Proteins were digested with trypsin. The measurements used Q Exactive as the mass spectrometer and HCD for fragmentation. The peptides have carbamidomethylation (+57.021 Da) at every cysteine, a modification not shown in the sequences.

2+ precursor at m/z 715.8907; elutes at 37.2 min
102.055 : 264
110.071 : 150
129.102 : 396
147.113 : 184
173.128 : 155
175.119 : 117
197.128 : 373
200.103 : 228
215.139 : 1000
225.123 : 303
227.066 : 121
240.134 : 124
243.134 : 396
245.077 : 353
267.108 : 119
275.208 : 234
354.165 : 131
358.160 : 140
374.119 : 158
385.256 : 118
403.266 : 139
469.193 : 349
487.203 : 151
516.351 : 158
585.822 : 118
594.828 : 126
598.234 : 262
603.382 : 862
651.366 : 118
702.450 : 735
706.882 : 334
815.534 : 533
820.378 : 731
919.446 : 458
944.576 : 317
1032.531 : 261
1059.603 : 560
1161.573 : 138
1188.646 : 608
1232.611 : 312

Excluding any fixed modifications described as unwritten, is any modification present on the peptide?
Yes. On the peptide: deamidation on Q1.

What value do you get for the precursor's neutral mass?
The calculation (m/z − 1.00728) × 2 returns 1429.767 Da.

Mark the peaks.
215.14 (a2) | 603.38 (y5) | 702.45 (y6) | 1188.65 (y10) | 1059.60 (y9) | 815.53 (y7) | 129.10 (y1-H2O) | 243.13 (b2) | 245.08 (int. ED) | 469.19 (b4-H2O) | 706.88 (p-H2O++) | 944.58 (y8) | 225.12 (b2-H2O) | 102.06 (a1) | 598.23 (b5-H2O) | 275.21 (y2) | 147.11 (y1) | 374.12 (int. EDE) | 516.35 (y4) | 487.20 (b4) | 358.16 (int. LED) | 403.27 (y3) | 354.17 (b3-H2O) | 594.83 (y10++) | 227.07 (int. ED-H2O) | 385.26 (y3-H2O) | 585.82 (y10-H2O++) | 651.37 (y11++)

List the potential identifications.
* Q(deam)LEDELVSLQKK | 0.99